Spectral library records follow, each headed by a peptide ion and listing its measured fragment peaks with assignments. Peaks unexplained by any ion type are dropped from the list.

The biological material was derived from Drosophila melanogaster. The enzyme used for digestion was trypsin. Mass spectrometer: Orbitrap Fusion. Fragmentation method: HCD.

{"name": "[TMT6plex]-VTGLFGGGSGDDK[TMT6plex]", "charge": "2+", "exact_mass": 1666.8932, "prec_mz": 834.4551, "peak_list": {"120.081": [18, "F immonium"],"230.170": [1000, "intact tag"],"272.160": [27, "int. TGL"],"301.243": [290, "a1+"],"329.238": [363, "b1+"],"376.275": [669, "y1+"],"402.290": [39, "a2+"],"430.285": [178, "b2+"],"459.311": [25, "a3+"],"469.296": [23, "b3-H2O+"],"473.291": [20, "y2-H2O+"],"487.306": [366, "b3+"],"491.301": [755, "y2+"],"572.396": [244, "a4+"],"588.317": [21, "y3-H2O+"],"589.300": [30, "y3-NH3+"],"600.390": [361, "b4+"],"606.328": [113, "y3+"],"663.350": [100, "y4+"],"719.464": [91, "a5+"],"747.459": [204, "b5+"],"750.382": [64, "y5+"],"804.480": [92, "b6+"],"807.403": [81, "y6+"],"825.447": [51, "precursor-H2O++"],"861.501": [67, "b7+"],"864.424": [99, "y7+"],"903.435": [17, "y8-H2O+"],"918.523": [50, "b8+"],"921.446": [272, "y8+"],"977.559": [30, "a9+"],"1005.555": [51, "b9+"],"1062.575": [54, "b10+"],"1068.513": [206, "y9+"],"1177.602": [209, "b11+"],"1181.598": [39, "y10+"],"1238.619": [95, "y11+"],"1292.628": [108, "b12+"],"1339.665": [141, "y12+"]}}
Probability: 0.99

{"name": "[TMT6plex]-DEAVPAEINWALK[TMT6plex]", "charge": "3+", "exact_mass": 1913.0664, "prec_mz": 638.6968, "peak_list": {"159.092": [159, "W immonium"],"230.170": [502, "intact tag"],"298.140": [134, "int. PAE"],"376.276": [1000, "y1+"],"474.240": [63, "b2+"],"489.360": [339, "y2+"],"545.278": [240, "b3+"],"560.398": [280, "y3+"],"616.351": [80, "a4+"],"644.347": [553, "b4+"],"746.478": [80, "y4+"],"812.437": [72, "b6+"],"860.525": [49, "y5+"],"941.480": [184, "b7+"]}}
Probability: 0.99